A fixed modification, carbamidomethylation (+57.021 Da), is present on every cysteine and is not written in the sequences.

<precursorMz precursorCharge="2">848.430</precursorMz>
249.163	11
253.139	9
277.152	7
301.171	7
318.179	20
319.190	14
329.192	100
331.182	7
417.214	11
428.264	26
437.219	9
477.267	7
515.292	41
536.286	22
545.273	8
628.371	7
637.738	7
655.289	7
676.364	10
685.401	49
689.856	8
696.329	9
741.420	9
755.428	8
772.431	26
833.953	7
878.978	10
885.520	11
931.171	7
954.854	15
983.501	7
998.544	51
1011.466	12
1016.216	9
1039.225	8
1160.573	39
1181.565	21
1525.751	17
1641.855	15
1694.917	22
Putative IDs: {"AVFAFCDLSGLSVPGR": "secure, 99%"}
Modified residues: only the fixed ones; Chemical formula: C76H118N20O22S; Monoisotopic mass: 1694.8450 Da; Explained intensity: 60%; Bonds covered: 11 of 15; Observed mass: 1694.845 Da
What each peak is:
249.163	11 [none]
253.139	9 [none]
277.152	7 [none]
301.171	7 [none]
318.179	20 [b3]
319.190	14 [none]
329.192	100 [y3]
331.182	7 [none]
417.214	11 [none]
428.264	26 [y4]
437.219	9 [none]
477.267	7 [none]
515.292	41 [y5]
536.286	22 [b5]
545.273	8 [none]
628.371	7 [y6]
637.738	7 [none]
655.289	7 [none]
676.364	10 [none]
685.401	49 [y7]
689.856	8 [y13^2+]
696.329	9 [b6]
741.420	9 [none]
755.428	8 [none]
772.431	26 [y8]
833.953	7 [none]
878.978	10 [none]
885.520	11 [y9]
931.171	7 [none]
954.854	15 [none]
983.501	7 [y10-NH3]
998.544	51 [none]
1011.466	12 [b9]
1016.216	9 [none]
1039.225	8 [none]
1160.573	39 [y11]
1181.565	21 [b11]
1525.751	17 [y14]
1641.855	15 [none]
1694.917	22 [none]

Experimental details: The sample under study is from Caulobacter vibrioides NA1000. The sample: strain: NA1000; material: whole cells. Digestion protease: trypsin. Instrument | timsTOF Pro.